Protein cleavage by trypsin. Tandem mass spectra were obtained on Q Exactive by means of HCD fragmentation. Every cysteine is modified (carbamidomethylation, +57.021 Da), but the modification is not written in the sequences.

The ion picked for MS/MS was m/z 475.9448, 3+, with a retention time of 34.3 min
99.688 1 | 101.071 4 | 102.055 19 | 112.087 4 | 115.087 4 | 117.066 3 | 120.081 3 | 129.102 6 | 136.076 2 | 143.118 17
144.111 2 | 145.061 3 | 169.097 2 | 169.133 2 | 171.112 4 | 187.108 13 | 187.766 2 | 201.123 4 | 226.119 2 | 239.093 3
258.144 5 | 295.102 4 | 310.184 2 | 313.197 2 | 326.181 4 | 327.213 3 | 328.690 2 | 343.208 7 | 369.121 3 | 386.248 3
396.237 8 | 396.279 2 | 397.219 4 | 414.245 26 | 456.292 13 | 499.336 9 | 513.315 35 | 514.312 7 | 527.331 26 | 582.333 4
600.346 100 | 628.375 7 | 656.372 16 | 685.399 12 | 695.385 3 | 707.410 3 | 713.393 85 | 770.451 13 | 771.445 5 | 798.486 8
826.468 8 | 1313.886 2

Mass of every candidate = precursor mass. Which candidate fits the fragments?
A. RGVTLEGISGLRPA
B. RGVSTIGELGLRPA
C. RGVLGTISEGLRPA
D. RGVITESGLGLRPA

Answer: A
The b and y ions that match come to 12 for A, 5 for B, 5 for C and 9 for D.

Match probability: 99%
Annotated peaks: {"187.108": "y2", "343.208": "y3", "456.292": "y4", "513.315": "y5", "600.346": "y6", "770.451": "y8", "313.197": "b3", "414.245": "b4", "527.331": "b5", "656.372": "b6", "328.690": "b6^2+", "713.393": "b7", "169.097": "y2-H2O", "326.181": "y3-NH3", "582.333": "y6-H2O", "396.237": "b4-H2O", "397.219": "b4-NH3", "695.385": "b7-H2O", "386.248": "a4", "499.336": "a5", "628.375": "a6", "685.399": "a7", "117.066": "SG-CO internal", "143.118": "GI-CO internal", "145.061": "SG internal", "171.112": "GI internal", "201.123": "VT internal", "258.144": "GVT internal", "327.213": "GLR internal", "102.055": "imm. E", "112.087": "imm. R-NH3"}